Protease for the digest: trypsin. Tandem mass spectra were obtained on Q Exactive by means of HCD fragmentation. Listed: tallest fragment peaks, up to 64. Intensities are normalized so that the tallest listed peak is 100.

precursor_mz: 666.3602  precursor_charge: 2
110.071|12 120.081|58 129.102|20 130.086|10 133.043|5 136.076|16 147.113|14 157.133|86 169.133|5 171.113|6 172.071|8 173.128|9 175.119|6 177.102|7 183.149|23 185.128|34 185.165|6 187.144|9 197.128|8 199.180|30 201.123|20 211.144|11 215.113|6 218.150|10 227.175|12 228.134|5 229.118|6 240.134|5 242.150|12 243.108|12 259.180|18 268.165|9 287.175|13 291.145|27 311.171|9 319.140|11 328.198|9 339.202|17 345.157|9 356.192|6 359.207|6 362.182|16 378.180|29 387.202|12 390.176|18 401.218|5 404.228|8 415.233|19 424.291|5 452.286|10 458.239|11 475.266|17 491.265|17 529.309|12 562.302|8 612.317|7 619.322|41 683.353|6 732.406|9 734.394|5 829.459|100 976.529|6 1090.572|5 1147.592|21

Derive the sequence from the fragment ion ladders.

Neutral mass 1330.706 Da (precursor m/z 666.3602, 2+).

y series (read from the C-terminus; start 19.018, water plus a proton):
y1 147.113: +128.095 = K
y2 218.150: +71.037 = A
y3 378.180: +160.030 = C(+57.02)
y4 491.265: +113.085 = L/I
y5 562.302: +71.037 = A
y6 619.322: +57.020 = G
y7 732.406: +113.084 = L/I
y8 829.459: +97.053 = P
y9 976.529: +147.070 = F
y? 1090.572: +114.043 = possibly N, or G + G
y? 1147.592: +57.020 = G
The whole peptide (MH+) lies 184.12 above the last y ion, matching a gap, perhaps A + L/I

b ladder (N-terminus first), start = proton (1.007):
b2 185.128: +184.121 = a gap, perhaps A + L/I
b3 242.150: +57.022 = G
b? 356.192: +114.042 = possibly N, or G + G

What the steps support is <184.121>G<114.042>FPLGALC[+57.0215]AK; they leave the rest open. L = Leu or Ile.

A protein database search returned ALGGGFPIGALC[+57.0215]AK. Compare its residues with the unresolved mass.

184.121: AL, 184.121 by calculation
114.042: GG, 114.043 by calculation
The whole peptide comes to 1330.707 Da, against 1330.706 measured.

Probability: 0.99
Ions assigned: 120.081 immonium F, 129.102 y1-H2O+, 130.086 y1-NH3+, 133.043 immonium C(cam), 147.113 y1+, 157.133 a2+, 171.113 internal-LG, 172.071 internal-GGG, 183.149 internal-PI-CO, 185.128 b2+, 201.123 y2-NH3+, 211.144 internal-PI, 218.150 y2+, 228.134 internal-LGG, 242.150 b3+, 268.165 internal-PIG, 319.140 internal-GGGF, 328.198 a5+, 339.202 internal-PIGA, 345.157 internal-ALC[+57.0215], 356.192 b5+, 378.180 y3+, 415.233 y8++, 452.286 internal-PIGAL, 491.265 y4+, 562.302 y5+, 612.317 internal-PIGALC[+57.0215], 619.322 y6+, 732.406 y7+, 829.459 y8+, 976.529 y9+, 1090.572 y11+, 1147.592 y12+